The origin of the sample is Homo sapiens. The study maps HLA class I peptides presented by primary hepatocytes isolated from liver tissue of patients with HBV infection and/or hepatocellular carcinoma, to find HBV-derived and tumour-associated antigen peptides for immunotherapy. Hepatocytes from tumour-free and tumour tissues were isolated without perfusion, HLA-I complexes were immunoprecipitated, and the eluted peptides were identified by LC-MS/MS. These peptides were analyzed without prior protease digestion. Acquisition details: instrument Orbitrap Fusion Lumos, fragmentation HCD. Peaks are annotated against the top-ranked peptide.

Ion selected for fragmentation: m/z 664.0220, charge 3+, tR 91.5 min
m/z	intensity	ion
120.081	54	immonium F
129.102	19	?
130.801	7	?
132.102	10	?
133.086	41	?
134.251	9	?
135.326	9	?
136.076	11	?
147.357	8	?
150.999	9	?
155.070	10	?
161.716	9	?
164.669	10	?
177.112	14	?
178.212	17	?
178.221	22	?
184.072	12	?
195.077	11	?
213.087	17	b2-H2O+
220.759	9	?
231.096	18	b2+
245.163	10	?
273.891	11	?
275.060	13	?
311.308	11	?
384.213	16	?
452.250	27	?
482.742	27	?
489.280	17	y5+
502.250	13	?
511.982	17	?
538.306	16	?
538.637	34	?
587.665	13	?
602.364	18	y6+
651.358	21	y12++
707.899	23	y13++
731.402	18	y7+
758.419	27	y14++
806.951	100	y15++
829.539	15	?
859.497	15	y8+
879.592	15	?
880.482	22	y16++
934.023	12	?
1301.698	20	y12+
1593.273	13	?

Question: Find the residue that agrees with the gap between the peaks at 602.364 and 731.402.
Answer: Peak-to-peak difference 129.038; matches glutamate (E), residue mass 129.043.

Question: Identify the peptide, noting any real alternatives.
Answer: ETFPTILEEAKELVGRAS
Confidence: near certain

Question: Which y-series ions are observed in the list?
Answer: y5, y6, y7, y8, y12, y13, y14, y15 and y16.

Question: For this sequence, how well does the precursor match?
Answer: By calculation the m/z is 664.0212, which means an error of +1.2 ppm.

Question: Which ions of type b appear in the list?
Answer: b2.